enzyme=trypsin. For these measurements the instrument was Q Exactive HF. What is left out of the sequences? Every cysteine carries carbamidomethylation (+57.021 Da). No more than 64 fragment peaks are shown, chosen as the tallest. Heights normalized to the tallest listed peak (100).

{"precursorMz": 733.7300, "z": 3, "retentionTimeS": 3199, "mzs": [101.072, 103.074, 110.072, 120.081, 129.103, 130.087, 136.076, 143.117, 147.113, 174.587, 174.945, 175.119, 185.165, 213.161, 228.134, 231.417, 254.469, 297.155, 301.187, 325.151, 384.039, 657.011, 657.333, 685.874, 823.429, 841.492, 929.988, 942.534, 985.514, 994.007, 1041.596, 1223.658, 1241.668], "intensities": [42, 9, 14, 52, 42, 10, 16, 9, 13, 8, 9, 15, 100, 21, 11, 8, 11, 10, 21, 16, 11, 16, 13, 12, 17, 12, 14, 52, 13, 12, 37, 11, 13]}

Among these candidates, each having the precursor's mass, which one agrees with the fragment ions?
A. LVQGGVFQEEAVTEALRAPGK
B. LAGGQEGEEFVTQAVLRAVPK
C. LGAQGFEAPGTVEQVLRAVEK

A
b and y ions that find a matching peak: 11 for A, 1 for B and 1 for C.

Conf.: 0.99
Annotated peaks: imm Q 101.072; imm F 120.081; y1-H2O 129.103; y1-NH3 130.087; y1 147.113; a2 185.165; b2 213.161; internal VQ 228.134; y3 301.187; y13++ 685.874; y15++ 823.429; y8 841.492; y18++ 929.988; y9 942.534; y19-NH3++ 985.514; y19++ 994.007; y10 1041.596; y12-H2O 1223.658; y12 1241.668